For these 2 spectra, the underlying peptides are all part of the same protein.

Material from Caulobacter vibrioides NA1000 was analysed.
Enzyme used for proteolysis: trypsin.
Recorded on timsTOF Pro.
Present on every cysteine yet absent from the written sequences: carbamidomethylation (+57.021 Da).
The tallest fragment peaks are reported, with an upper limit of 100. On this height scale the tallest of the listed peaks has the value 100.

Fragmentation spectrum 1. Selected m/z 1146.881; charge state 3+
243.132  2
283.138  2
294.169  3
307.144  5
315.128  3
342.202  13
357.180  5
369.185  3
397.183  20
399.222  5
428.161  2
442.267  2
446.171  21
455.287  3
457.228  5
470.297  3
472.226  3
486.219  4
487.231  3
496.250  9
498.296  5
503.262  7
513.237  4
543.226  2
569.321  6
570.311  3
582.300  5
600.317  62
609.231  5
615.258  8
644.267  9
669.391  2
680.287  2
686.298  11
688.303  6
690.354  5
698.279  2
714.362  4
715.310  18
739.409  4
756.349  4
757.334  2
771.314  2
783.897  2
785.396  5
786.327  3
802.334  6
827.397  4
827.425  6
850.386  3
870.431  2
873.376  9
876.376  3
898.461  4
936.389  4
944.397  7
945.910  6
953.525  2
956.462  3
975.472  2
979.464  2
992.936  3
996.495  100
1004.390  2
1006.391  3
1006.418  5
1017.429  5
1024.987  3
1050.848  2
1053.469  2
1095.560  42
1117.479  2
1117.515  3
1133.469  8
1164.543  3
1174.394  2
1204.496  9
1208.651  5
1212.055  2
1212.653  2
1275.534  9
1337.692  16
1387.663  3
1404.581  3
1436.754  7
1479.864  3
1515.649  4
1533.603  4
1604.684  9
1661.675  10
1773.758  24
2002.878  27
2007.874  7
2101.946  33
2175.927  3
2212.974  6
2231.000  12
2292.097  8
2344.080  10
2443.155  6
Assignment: QGEMPTASAMEAAEEAGLDLVEIVPNANPPVCK
Match confidence: strong, 95%
Alternative assignments: none close
Identified fragments: {"996.495": "y9", "600.317": "y5", "1095.560": "y10", "2101.946": "b21", "2002.878": "b20", "446.171": "b4", "397.183": "int. PNAN", "715.310": "b7", "1337.692": "y12", "342.202": "int. LDL", "2231.000": "b22", "1661.675": "b17", "2344.080": "b23", "1604.684": "b16", "1204.496": "b12", "644.267": "b6", "873.376": "b9", "1275.534": "b13", "1133.469": "b11", "1436.754": "y13", "503.262": "y4", "2212.974": "b22-18", "802.334": "b8", "2443.155": "b24", "357.180": "int. PTAS", "1208.651": "y11", "399.222": "int. GLDL", "307.144": "y2", "457.228": "int. DLVE", "785.396": "y7", "714.362": "y6", "1533.603": "b15", "315.128": "b3", "1404.581": "b14", "455.287": "int. LVEI", "283.138": "int. PNA", "243.132": "int. EI", "543.226": "b5", "953.525": "y18^2", "428.161": "b4-18", "979.464": "y9-17", "698.279": "b7-17"}

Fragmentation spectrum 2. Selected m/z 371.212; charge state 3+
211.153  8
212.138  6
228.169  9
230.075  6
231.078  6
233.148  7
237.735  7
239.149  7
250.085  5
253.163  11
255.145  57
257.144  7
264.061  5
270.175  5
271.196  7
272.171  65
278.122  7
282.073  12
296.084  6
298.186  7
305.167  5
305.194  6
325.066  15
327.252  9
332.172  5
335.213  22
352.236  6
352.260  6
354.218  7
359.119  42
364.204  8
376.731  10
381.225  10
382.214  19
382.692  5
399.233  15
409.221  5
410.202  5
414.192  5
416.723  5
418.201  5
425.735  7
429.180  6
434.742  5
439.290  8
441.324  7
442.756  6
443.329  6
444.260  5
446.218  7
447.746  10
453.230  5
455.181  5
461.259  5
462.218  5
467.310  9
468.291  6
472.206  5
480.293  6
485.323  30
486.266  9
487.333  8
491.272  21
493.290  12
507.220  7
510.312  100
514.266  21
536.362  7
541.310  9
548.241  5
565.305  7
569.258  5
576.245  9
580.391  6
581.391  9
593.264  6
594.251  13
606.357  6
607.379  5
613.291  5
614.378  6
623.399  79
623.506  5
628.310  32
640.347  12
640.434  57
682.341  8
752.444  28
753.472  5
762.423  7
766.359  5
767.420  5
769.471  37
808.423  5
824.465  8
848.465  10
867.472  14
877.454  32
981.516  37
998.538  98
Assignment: INDEIRVPR
Match confidence: strong, 95%
Alternative assignments: none close
Identified fragments: {"510.312": "y4-17", "998.538": "y8", "623.399": "y5-17", "272.171": "y2", "640.434": "y5", "255.145": "y2-17", "359.119": "int. NDE", "769.471": "y6", "981.516": "y8-17", "752.444": "y6-17", "514.266": "int. DEIR", "867.472": "y7-17", "376.731": "y6-17^2", "354.218": "y3-17", "442.756": "y7^2", "455.181": "b4-17", "472.206": "b4"}

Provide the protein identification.
Translation initiation factor IF-3 (infC, B8H312).

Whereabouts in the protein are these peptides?
INDEIRVPR (12-20), QGEMPTASAMEAAEEAGLDLVEIVPNANPPVCK (31-63).

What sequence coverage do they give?
Of the 173 residues in the protein, the peptides cover 42, or 24%.